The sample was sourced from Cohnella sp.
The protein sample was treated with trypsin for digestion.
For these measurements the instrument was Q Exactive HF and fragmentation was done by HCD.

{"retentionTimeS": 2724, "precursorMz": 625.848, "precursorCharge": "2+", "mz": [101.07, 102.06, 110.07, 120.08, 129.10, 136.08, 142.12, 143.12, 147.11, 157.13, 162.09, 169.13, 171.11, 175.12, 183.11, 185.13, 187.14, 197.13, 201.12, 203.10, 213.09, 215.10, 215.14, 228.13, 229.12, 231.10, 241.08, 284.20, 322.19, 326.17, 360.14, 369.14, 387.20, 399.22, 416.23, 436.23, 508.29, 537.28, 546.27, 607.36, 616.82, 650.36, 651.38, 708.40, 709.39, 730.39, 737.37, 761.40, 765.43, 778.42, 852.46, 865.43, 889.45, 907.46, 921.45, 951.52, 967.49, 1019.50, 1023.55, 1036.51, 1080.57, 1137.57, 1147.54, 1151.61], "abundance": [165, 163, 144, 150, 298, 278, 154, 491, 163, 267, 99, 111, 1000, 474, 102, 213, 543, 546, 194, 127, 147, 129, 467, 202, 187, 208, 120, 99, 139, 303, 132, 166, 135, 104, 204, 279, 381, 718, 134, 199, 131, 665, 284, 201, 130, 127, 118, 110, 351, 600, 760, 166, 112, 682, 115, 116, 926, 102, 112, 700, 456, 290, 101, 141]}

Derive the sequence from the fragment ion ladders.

The precursor is at m/z 625.848, its charge is 2+, and its neutral mass is 1249.681 Da.

Here is the y series, read from the C-terminus and starting from water plus a proton (19.018):
y1 175.12: +156.10 = R
y ion 508.29: +333.17 = a gap (residues unknown)
y ion 607.36: +99.07 = V
y ion 708.40: +101.04 = T
y ion 765.43: +57.03 = G
y ion 852.46: +87.03 = S
y ion 967.49: +115.03 = D
y ion 1080.57: +113.08 = L/I
y ion 1151.61: +71.04 = A
Difference between MH+ and the last y ion: 99.08 = V

b series, reading in from the N-terminus, initial value a proton (1.007):
b2 171.11: +170.10 = a mass that would fit A + V, or G + L/I
b3 284.20: +113.09 = L/I
b4 399.22: +115.02 = D

That gives VALDSGTV<333.17>R; these steps do not settle the rest. Mass does not tell L from I, so L stands for either.

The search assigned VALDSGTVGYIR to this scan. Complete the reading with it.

- GYI: calculated 333.169, observed 333.17
Total: 1249.667 Da calculated, 1249.681 Da from the precursor.

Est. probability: 90%
Annotated peaks:
immonium Y 136.08
a2 143.12
b2 171.11
y1 175.12
b3 284.20
b4 399.22
y4 508.29
y5 607.36
y6 708.40
y7 765.43
y8 852.46
y9 967.49
y10 1080.57
y11 1151.61